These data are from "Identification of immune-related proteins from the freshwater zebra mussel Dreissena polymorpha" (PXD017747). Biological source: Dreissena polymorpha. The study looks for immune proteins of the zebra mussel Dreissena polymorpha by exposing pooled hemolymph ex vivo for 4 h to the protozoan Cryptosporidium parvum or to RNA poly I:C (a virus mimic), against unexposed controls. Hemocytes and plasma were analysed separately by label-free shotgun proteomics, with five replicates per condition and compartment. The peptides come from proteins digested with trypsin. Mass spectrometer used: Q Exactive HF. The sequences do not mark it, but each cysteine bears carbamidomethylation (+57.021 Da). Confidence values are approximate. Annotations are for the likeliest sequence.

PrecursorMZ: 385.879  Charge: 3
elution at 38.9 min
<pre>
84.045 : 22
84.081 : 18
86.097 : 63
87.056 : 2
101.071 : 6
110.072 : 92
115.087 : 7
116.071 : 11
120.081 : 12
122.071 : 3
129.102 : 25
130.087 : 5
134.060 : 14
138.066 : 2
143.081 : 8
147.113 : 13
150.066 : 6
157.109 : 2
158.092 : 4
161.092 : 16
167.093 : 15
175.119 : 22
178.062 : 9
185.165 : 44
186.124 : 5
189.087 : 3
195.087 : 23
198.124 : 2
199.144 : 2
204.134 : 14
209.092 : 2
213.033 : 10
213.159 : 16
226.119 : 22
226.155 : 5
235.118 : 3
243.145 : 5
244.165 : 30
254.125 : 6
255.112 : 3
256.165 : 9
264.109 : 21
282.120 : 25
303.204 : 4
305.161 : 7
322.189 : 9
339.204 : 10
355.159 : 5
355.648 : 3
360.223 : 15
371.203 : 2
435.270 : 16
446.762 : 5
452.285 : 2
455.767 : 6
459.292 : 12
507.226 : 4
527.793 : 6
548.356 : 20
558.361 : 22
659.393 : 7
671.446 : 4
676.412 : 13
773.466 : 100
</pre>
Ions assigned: 84.045 is Q-NH3 immonium, 86.097 is L/I immonium, 101.071 is Q immonium, 110.072 is H immonium, 120.081 is F immonium, 157.109 is y1-H2O, 158.092 is y1-NH3, 161.092 is a2, 167.093 is int(GH-CO), 175.119 is y1, 189.087 is b2, 195.087 is int(GH), 198.124 is int(PQ-CO), 226.119 is int(PQ), 235.118 is int(HP), 264.109 is int(SGH-H2O), 282.120 is int(SGH), 305.161 is y2-NH3, 322.189 is y2, 339.204 is int(PQL), 435.270 is y3, 452.285 is int(PQLL), 455.767 is y7^2, 527.793 is y9^2, 548.356 is y4, 659.393 is y5-NH3, 676.412 is y5, 773.466 is y6
Assignment: TSGHPQLLFR, 99%
Chemical formula: C52H82N16O14 | Bonds covered: 9 of 9 | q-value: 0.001 | From protein: Uncharacterized protein (DPMN_135413, A0A9D4JCT8) | Residues: 83-92 | Organism: Dreissena polymorpha